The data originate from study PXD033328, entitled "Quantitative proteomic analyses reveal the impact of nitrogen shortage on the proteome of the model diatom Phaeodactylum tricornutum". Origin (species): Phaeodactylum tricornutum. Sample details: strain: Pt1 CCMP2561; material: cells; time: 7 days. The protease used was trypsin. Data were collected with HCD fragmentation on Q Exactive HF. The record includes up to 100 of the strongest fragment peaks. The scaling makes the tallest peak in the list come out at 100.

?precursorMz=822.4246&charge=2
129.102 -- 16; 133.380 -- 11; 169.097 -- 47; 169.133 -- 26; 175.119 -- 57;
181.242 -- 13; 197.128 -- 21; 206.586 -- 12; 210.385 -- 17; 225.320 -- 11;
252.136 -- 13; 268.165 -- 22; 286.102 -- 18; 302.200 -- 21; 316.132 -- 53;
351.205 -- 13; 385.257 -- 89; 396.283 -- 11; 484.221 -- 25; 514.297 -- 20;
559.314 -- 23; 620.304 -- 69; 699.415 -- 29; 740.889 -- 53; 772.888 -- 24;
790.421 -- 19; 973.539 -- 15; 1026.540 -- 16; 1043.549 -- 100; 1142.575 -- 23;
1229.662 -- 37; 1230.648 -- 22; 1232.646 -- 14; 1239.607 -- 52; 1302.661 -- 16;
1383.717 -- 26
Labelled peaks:
mz,ion
169.097,internal-PA
169.133,a2+
175.119,y1+
197.128,b2+
268.165,b3+
316.132,internal-PAM[Oxidation]
351.205,b4-CH4SO+
385.257,y3+
484.221,b5-H2O+
514.297,y4+
699.415,y6+
740.889,y14-CH4SO++
772.888,y14++
790.421,parent-CH4SO++
1043.549,y9+
1383.717,y13-CH4SO+
Matches:
1. VPAM[Oxidation]SVSQEGKEPLR [very strong]
Elemental formula: C69H118N20O24S | Calculated mass: 1642.8349 Da | Precursor mass error: -0.1 ppm | Intensity explained: 59% | Bonds covered: 8 of 14 | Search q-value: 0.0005